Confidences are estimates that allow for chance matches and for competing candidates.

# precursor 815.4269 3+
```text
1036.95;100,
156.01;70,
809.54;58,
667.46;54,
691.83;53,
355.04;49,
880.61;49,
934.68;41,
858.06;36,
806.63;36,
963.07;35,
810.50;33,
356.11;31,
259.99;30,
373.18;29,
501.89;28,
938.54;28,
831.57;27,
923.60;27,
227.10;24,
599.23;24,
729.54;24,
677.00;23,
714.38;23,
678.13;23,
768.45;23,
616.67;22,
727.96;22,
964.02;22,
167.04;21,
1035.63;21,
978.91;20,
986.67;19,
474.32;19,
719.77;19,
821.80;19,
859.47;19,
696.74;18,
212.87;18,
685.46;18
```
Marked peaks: 156.01 y1, 227.10 y2, 259.99 b2, 373.18 b3, 667.46 y6, 685.46 b13++, 691.83 y20+++, 696.74 b20+++, 714.38 b7-NH3, 806.63 y15++, 809.54 precursor-H2O+++, 880.61 b17-H2O++, 934.68 y18++, 938.54 y9, 963.07 y19++, 1036.95 y20++
Top candidate: QMIFGGPTSHILSHATVPVLMAH (confidence 0.90)
Elemental formula: C110H174N30O29S2; Theoretical neutral mass: 2443.2504 Da; Error: +3.4 ppm; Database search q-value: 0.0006; Protein: Universal stress protein (BK022_10360, A0A1S1P5Z4); Position in protein: 265-287; Species: Methylorubrum extorquens; Order not shown by the fragments: Q1-M2, G6-T8, S9-S13, A15-V17, P18-L20

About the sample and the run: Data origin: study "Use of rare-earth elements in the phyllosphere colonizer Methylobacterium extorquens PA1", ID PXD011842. Organism(s): Methylorubrum extorquens PA1. Experimental condition: strain: PA1; material: bacterial cells; setting: in planta (Arabidopsis thaliana phyllosphere). Proteins were subjected to digestion with trypsin. Peptides were fragmented with HCD and the spectra were recorded on Orbitrap Fusion. Fragments were measured at unit resolution, so match them within 0.5 m/z.